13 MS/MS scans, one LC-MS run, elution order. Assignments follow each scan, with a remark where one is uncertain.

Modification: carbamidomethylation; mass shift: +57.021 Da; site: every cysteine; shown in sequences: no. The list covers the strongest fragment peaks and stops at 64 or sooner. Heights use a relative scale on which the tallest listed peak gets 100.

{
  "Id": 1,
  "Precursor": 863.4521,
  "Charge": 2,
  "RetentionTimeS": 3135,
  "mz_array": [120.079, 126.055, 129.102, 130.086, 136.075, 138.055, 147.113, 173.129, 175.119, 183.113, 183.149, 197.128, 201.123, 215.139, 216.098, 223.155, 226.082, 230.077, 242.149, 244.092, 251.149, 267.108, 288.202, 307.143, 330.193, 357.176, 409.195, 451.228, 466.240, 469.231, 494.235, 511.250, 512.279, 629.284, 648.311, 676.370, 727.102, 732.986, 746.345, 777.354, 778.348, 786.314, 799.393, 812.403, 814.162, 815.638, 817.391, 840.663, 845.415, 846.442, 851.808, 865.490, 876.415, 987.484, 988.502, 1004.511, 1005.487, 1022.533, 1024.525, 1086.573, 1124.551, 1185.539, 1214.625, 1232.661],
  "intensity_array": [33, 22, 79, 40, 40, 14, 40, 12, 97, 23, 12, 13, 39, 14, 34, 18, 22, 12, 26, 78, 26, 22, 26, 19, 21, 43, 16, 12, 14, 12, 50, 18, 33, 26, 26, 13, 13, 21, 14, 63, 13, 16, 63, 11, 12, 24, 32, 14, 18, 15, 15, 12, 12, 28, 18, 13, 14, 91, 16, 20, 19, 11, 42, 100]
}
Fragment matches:
- y1-H2O, 129.102
- y1-NH3, 130.086
- y1, 147.113
- a2, 216.098
- b2-H2O, 226.082
- b2, 244.092
- b3, 357.176
- a4, 466.240
- b4, 494.235
- int(PLNAD), 511.250
- y4, 512.279
- int(PLNADH), 648.311
- y9-H2O, 1004.511
- y9, 1022.533
- b11, 1214.625
- y11, 1232.661
Proposed peptide: NEIHPIPLNADHEVK
Confidence in the match: 0.99
Competing matches: none close
Residues whose order the peaks leave open: N1-E2, P5-I6, P7-D11, H12-V14

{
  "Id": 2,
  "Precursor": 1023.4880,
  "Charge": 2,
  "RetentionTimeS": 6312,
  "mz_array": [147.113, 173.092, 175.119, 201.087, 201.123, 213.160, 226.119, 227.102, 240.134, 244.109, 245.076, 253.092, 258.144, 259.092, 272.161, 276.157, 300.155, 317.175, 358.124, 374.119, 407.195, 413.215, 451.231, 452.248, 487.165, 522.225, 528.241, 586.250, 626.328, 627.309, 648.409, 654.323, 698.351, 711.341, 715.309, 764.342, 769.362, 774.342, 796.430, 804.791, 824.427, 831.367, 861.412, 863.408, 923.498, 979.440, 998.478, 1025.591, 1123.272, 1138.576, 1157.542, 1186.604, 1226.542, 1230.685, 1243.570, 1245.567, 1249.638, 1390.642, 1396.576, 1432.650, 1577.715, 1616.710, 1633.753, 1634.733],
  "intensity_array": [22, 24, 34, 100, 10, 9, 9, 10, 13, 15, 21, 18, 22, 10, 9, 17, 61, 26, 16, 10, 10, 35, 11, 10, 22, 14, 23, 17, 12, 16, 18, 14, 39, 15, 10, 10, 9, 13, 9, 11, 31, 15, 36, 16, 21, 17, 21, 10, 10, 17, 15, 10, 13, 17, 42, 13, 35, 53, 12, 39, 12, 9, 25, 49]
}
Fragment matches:
- y1, 147.113
- a2, 173.092
- b2, 201.087
- int(VL), 213.160
- int(GW), 244.109
- int(DH), 253.092
- y2-H2O, 258.144
- a3, 272.161
- y2, 276.157
- b3, 300.155
- y3, 413.215
- b5-H2O, 452.248
- y4, 528.241
- y5, 627.309
- y6, 698.351
- y7, 861.412
- y8, 998.478
- y11-NH3, 1226.542
- y11, 1243.570
- y12, 1390.642
- y14-NH3, 1616.710
- b15, 1633.753
Proposed peptide: AEVLGWFSGTHYAVDHEK
Confidence in the match: 0.99
Competing matches: none close
Residues whose order the peaks leave open: A1-E2, L4-W6, S8-T10

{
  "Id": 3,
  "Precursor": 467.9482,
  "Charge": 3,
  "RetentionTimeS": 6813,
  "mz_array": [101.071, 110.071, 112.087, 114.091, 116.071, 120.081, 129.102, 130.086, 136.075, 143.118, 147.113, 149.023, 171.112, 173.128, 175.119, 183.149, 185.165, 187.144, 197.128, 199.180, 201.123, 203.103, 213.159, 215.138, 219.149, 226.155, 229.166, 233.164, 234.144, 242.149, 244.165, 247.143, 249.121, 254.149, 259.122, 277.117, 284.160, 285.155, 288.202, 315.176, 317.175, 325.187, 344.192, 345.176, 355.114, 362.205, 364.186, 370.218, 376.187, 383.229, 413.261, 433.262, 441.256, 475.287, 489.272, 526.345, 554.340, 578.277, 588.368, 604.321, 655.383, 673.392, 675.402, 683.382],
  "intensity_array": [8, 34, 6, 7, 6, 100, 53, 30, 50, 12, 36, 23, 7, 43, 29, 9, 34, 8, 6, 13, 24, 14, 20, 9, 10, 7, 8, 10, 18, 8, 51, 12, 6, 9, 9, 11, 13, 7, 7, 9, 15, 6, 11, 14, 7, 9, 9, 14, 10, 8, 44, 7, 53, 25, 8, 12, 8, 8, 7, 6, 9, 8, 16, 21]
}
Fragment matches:
- imm. Q, 101.071
- y1-H2O, 129.102
- y1-NH3, 130.086
- y1, 147.113
- a2, 185.165
- b2, 213.159
- y2, 234.144
- y3-H2O, 344.192
- y3-NH3, 345.176
- y3, 362.205
- b4-H2O, 383.229
- y4, 475.287
- y5, 588.368
- y6, 675.402
Proposed peptide: VITSIAAASLLQSK
Confidence in the match: 0.99
Competing matches: none close
Source protein: ATP-diphosphohydrolase 1 (ATPDase1, Q7YTA4); Residues whose order the peaks leave open: V1-I2, T3-A8
Further peaks fit a co-eluting peptide: RVNAIEFVIIPK, charge 3, m/z 466.95; its peaks: y2 244.165, b3 370.218, b4 441.256, b5 554.340, b6 683.382

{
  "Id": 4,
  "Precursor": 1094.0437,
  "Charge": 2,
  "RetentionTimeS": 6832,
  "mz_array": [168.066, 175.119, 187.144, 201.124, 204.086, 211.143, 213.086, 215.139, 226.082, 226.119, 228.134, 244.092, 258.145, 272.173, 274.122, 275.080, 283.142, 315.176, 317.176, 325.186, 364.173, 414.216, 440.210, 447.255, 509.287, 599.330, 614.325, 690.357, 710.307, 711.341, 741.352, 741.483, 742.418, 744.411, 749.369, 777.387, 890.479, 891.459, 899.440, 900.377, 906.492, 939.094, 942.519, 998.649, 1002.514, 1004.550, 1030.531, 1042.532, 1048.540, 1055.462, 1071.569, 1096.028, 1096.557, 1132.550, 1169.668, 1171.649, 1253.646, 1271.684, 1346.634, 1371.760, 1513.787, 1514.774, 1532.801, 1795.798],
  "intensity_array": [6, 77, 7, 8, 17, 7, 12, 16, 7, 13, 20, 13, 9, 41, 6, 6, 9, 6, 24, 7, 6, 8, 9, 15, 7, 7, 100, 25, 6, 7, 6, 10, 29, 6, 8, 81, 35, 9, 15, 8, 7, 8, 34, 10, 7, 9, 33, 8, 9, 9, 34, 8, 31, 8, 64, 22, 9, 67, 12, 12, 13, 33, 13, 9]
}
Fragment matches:
- y1, 175.119
- a2, 272.173
- int(PQV), 325.186
- b3, 414.216
- int(PQVD), 440.210
- y5, 614.325
- y6, 742.418
- y8, 942.519
- y9, 1071.569
- y11, 1271.684
- y13-NH3, 1513.787
Proposed peptide: WLNENCVSIESIKPQVDR
Confidence in the match: 0.90
Competing matches: none close
Source protein: Adenosylhomocysteinase (G4LX03); Residues whose order the peaks leave open: W1-N3, E4-V7, S8-I9, S11-I12, P14-D17

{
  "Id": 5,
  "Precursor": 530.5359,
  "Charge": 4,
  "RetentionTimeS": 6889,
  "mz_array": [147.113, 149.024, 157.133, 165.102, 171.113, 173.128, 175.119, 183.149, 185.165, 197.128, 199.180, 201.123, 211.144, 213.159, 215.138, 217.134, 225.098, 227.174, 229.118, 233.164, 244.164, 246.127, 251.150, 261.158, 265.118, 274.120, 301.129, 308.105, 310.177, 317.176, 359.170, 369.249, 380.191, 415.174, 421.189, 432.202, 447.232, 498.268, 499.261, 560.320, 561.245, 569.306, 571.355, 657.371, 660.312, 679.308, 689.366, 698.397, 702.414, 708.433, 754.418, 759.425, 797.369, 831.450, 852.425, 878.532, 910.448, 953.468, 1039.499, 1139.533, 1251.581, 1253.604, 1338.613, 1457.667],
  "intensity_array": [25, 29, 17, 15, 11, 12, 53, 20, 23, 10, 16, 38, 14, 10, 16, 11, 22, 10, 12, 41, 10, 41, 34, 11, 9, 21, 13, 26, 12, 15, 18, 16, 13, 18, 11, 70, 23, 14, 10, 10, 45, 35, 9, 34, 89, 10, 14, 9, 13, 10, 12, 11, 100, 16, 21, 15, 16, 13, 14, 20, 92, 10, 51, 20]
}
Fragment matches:
- y1, 147.113
- b2, 171.113
- y2, 310.177
- y3, 447.232
- y4, 560.320
- b6, 657.371
- y5, 689.366
- b7, 754.418
- y6, 852.425
- y7, 953.468
- y9, 1139.533
Proposed peptide: IGKPFNPLLGETYELHYK
Confidence in the match: 0.90
Competing matches: none close
Source protein: Oxysterol-binding protein (A0A3Q0KP38); Residues whose order the peaks leave open: I1-G2, K3-N6, G10-E11

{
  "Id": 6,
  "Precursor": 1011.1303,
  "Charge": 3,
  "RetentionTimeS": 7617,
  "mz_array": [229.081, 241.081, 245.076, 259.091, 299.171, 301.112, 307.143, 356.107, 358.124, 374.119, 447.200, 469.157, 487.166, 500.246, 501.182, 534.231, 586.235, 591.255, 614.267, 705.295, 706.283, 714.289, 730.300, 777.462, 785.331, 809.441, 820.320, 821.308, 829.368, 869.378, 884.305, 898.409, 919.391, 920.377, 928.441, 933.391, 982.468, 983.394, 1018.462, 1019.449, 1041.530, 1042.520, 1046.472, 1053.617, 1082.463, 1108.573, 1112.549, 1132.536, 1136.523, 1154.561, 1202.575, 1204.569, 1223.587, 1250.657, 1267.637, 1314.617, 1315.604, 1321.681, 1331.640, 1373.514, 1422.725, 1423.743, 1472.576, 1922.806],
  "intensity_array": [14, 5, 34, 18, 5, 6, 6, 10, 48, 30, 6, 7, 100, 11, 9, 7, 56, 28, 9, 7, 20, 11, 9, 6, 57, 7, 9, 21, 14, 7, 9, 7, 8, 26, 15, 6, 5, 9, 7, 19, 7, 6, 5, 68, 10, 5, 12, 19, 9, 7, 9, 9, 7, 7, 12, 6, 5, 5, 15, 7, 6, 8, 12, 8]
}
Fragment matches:
- b3, 301.112
- y6, 809.441
- y9, 1108.573
- y22-NH3^2, 1223.587
- y11, 1250.657
- y12, 1321.681
- b12, 1373.514
- y13, 1422.725
- b13, 1472.576
Proposed peptide: NADMHEDMQETAVHTAAAALDKYEIEK
Confidence in the match: 0.90
Competing matches: none close
Source protein: Probable dynein light chain (Q94748); Residues whose order the peaks leave open: N1-D3, M4-A12, A19-D21, K22-K27

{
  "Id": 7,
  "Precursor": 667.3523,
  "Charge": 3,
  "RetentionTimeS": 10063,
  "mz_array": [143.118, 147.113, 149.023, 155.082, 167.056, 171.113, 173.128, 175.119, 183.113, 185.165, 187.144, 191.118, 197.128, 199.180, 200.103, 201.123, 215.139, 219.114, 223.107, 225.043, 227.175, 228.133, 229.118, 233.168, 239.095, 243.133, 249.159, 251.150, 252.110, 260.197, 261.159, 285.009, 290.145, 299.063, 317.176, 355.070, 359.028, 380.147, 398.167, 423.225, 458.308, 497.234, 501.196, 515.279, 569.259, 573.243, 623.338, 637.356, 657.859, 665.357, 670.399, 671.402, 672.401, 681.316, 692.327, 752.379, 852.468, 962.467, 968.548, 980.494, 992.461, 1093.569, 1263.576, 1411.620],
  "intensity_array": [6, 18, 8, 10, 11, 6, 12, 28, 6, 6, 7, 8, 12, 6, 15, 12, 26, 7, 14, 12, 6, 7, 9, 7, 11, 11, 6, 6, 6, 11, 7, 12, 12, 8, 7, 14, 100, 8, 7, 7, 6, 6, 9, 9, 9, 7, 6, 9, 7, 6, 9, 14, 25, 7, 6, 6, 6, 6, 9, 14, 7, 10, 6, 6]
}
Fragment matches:
- y1, 147.113
- y3^2, 187.144
- b3, 200.103
- y2, 260.197
- y8, 968.548
Proposed peptide: GAAFSDVAEAIHEEVTILK
Confidence in the match: 0.75
Competing matches: none close

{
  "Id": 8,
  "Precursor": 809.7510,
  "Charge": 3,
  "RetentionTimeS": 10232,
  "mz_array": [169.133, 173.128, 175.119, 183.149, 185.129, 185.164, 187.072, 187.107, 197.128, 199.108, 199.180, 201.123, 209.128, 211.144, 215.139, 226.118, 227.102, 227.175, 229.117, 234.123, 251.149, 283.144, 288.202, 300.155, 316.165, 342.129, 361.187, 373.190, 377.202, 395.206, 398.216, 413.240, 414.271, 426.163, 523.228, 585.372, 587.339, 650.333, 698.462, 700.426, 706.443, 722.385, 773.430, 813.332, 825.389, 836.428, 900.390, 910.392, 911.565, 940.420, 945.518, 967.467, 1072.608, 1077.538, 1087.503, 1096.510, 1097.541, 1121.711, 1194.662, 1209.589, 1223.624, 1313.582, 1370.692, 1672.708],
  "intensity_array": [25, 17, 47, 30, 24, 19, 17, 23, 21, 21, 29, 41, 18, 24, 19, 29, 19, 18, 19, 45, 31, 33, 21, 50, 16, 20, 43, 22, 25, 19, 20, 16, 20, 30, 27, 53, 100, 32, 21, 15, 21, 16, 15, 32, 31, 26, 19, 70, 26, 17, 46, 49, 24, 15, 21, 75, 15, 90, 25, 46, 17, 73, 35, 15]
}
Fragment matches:
- a2, 234.123
- b3, 361.187
- y3, 377.202
- y5, 587.339
- y6, 700.426
- y9, 1072.608
- b12-NH3, 1209.589
Proposed peptide: NFVLSSSATVYGEPQFLPLTEK
Confidence in the match: 0.60
Competing matches: none close

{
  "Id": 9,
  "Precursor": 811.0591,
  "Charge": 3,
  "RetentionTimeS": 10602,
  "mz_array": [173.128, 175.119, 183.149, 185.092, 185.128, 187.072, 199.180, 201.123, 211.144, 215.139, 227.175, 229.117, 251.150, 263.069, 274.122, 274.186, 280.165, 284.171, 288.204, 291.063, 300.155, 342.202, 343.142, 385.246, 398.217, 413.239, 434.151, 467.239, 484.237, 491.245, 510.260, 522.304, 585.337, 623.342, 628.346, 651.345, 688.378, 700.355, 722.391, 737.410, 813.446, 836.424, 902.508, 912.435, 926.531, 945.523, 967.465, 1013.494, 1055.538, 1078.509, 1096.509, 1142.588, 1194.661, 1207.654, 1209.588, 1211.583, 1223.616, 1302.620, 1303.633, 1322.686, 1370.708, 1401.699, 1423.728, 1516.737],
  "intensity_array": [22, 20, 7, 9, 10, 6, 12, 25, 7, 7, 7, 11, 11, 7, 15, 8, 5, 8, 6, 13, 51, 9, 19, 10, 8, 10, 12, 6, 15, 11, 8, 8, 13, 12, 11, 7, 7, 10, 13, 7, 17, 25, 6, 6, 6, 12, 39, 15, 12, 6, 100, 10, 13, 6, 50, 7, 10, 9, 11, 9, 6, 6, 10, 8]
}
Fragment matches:
- b2, 274.122
- y2, 284.171
- y7-H2O^2, 398.217
- b3, 434.151
- y5, 585.337
- y6, 700.355
- y7, 813.446
- y8, 926.531
- y10, 1142.588
- y11, 1302.620
- y11 M+1, 1303.633
- y12, 1401.699
- y13, 1516.737
Proposed peptide: LCCLPSLADVCSEILDTSLHK
Confidence in the match: 0.90
Competing matches: none close
Residues whose order the peaks leave open: L1-C2, L4-A8, S12-E13, T17-L19, H20-K21

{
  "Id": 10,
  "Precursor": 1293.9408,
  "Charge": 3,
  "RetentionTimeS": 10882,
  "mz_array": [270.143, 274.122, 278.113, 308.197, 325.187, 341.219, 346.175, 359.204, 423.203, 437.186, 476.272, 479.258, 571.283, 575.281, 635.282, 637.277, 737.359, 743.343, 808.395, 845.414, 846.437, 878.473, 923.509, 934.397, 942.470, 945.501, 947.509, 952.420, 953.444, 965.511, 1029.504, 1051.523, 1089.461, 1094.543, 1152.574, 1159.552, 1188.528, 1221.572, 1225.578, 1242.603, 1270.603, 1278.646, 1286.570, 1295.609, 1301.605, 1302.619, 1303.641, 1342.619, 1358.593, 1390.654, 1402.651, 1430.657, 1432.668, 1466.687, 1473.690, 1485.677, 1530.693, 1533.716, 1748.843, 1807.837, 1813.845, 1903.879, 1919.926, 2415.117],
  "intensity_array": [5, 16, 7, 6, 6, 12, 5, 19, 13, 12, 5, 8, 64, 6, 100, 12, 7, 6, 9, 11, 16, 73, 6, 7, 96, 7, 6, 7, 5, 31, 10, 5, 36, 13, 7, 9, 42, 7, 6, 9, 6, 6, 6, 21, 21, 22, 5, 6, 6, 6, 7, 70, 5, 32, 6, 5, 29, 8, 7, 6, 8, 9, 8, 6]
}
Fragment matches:
- int(TPA), 270.143
- int(CI), 274.122
- int(YN), 278.113
- int(PPI), 308.197
- y3-CH4SO, 359.204
- y3, 423.203
- int(HVIE), 479.258
- y5-CH4SO, 571.283
- int(PVYNT), 575.281
- y5, 635.282
- y7, 845.414
- y8-CH4SO, 878.473
- b8-H2O, 934.397
- y8, 942.470
- b8, 952.420
- y9, 1029.504
- b9, 1089.461
- y10-CH4SO, 1094.543
- b10, 1188.528
- y22^2, 1225.578
- b11, 1301.605
- b11 M+1, 1302.619
- y12, 1390.654
- b12, 1430.657
- y14-CH4SO, 1530.693
- b16, 1903.879
Proposed peptide: DTDCITFVHVIEPVYNTPAIGM(+15.99)TMESPPIPDM(+15.99)TR
Confidence in the match: 0.65
Competing matches: DTDCITFVHVIEPVYNTPAIGMTM(+15.99)ESPPIPDM(+15.99)TR - 0.25
The fragments leave the site open.
Source protein: Putative universal stress protein (G4VIW9)

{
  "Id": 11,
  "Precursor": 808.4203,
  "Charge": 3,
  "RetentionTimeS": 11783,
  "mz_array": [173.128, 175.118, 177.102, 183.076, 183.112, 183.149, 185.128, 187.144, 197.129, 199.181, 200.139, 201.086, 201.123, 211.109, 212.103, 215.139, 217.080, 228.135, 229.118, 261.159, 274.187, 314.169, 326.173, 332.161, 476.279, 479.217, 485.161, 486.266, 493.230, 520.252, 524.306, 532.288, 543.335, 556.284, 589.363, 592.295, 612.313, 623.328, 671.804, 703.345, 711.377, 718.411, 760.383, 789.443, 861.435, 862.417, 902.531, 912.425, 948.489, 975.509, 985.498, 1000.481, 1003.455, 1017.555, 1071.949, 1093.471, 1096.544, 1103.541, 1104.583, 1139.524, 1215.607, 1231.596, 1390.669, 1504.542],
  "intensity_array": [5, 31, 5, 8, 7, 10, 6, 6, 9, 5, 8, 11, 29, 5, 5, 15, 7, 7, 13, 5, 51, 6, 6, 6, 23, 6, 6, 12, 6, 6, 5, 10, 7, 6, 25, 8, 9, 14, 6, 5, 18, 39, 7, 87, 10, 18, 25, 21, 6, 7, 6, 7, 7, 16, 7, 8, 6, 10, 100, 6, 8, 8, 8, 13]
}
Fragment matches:
- int(IS-CO), 173.128
- y1, 175.118
- int(AE-H2O), 183.076
- int(IS-H2O), 183.112
- int(IA), 185.128
- int(TI-CO), 187.144
- int(TI-H2O), 197.129
- int(AE), 201.086
- int(IS), 201.123
- int(TI), 215.139
- int(DL), 229.118
- int(IAE), 314.169
- b3-H2O, 332.161
- y4, 476.279
- b4, 479.217
- int(SYEL), 493.230
- y5, 589.363
- b5, 592.295
- y6, 718.411
- y7, 789.443
- y8, 902.531
- y9, 1017.555
- b10, 1093.471
- y10, 1104.583
Proposed peptide: VSYELQNSGDLISDIAEISTIR
Confidence in the match: 0.90
Competing matches: none close
Residues whose order the peaks leave open: V1-E4, Q6-D10, S19-I21

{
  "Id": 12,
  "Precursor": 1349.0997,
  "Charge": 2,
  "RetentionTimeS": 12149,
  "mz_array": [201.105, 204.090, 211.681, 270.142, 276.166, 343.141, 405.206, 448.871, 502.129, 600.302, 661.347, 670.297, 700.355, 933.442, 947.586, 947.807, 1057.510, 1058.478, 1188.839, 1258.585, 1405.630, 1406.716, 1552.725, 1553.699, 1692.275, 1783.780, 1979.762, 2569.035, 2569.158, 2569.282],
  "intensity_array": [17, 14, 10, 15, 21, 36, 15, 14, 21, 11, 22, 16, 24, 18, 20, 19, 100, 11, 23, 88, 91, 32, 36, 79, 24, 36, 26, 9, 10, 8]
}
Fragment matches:
- b3-H2O, 270.142
- y2, 276.166
- int(PMN), 343.141
- y3, 405.206
- y9, 1057.510
- y12, 1258.585
- y13, 1405.630
- y14, 1552.725
Proposed peptide: STVGEPMNVDDFFGGSPFGGFFETR
Confidence in the match: 0.90
Competing matches: none close
Source protein: DnaJ homolog subfamily B member 13 (G4VQD2); Residues whose order the peaks leave open: S1-D11, G14-S16, P17-F22, T24-R25

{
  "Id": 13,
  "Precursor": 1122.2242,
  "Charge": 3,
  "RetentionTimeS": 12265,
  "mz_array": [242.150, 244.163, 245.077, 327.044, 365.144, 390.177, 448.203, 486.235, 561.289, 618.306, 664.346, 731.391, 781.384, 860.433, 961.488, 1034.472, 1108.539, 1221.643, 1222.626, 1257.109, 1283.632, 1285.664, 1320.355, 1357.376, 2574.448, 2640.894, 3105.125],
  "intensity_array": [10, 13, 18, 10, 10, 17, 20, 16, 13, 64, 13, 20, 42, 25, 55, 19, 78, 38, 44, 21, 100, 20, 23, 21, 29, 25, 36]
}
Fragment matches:
- int(ED), 245.077
- b4, 390.177
- y4, 448.203
- b5-NH3, 486.235
- y5, 561.289
- y6, 618.306
- y7, 731.391
- y8, 860.433
- y9, 961.488
- y10, 1108.539
- y11, 1221.643
- b12, 1283.632
Proposed peptide: ANFGIPRPVSEDPSSVFDEVIFTELGLDDAK
Confidence in the match: 0.90
Competing matches: none close
Source protein: Uncharacterized protein (A0A5K4FCX7); Residues whose order the peaks leave open: A1-G4, I5-D12, P13-V20, D28-K31

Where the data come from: Sample organism: Schistosoma mansoni. Recorded for this sample: material: male posterior third (back end); time: adult, 45 days after mouse infection; sex: male. Peptides were produced with trypsin as the protease.